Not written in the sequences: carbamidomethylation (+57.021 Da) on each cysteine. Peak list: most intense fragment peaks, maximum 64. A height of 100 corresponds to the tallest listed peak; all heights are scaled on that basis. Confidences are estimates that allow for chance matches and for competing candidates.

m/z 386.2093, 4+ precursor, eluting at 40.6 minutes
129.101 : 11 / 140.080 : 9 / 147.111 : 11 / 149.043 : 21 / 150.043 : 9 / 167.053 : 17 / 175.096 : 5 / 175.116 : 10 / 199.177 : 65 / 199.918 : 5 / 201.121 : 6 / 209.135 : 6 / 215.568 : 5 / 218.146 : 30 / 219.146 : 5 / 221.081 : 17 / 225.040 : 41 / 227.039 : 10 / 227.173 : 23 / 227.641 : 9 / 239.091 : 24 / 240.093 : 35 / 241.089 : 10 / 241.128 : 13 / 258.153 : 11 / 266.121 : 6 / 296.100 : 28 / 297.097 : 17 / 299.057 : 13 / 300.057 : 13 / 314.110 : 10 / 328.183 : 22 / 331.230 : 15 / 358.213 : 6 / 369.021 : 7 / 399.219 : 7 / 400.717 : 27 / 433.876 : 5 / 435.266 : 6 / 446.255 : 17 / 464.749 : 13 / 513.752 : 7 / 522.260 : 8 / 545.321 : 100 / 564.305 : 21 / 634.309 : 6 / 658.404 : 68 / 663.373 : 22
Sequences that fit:
* TRQLDGAHVEFLR | almost certain
PTMs: none; Elemental formula: C67H108N22O20; Monoisotopic mass: 1540.8110 Da; Precursor error: -1.9 ppm; Share of listed intensity explained: 18%; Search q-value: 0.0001
Fragment assignments:
129.101 : 11 <?> / 140.080 : 9 <?> / 147.111 : 11 <?> / 149.043 : 21 <?> / 150.043 : 9 <?> / 167.053 : 17 <?> / 175.096 : 5 <?> / 175.116 : 10 <y1> / 199.177 : 65 <?> / 199.918 : 5 <?> / 201.121 : 6 <?> / 209.135 : 6 <?> / 215.568 : 5 <?> / 218.146 : 30 <?> / 219.146 : 5 <?> / 221.081 : 17 <?> / 225.040 : 41 <?> / 227.039 : 10 <?> / 227.173 : 23 <?> / 227.641 : 9 <?> / 239.091 : 24 <?> / 240.093 : 35 <?> / 241.089 : 10 <?> / 241.128 : 13 <b2-NH3> / 258.153 : 11 <b2> / 266.121 : 6 <?> / 296.100 : 28 <?> / 297.097 : 17 <?> / 299.057 : 13 <?> / 300.057 : 13 <?> / 314.110 : 10 <?> / 328.183 : 22 <?> / 331.230 : 15 <?> / 358.213 : 6 <a3> / 369.021 : 7 <?> / 399.219 : 7 <?> / 400.717 : 27 <y6++> / 433.876 : 5 <?> / 435.266 : 6 <y3> / 446.255 : 17 <?> / 464.749 : 13 <y8++> / 513.752 : 7 <y9-NH3++> / 522.260 : 8 <y9++> / 545.321 : 100 <?> / 564.305 : 21 <y4> / 634.309 : 6 <y11-NH3++> / 658.404 : 68 <?> / 663.373 : 22 <y5>

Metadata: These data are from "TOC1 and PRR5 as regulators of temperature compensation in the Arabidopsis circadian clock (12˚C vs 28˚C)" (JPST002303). Taxon: Arabidopsis thaliana. Protease for the digest: trypsin. For these measurements the instrument was Orbitrap Exploris 480 and fragmentation was done by HCD.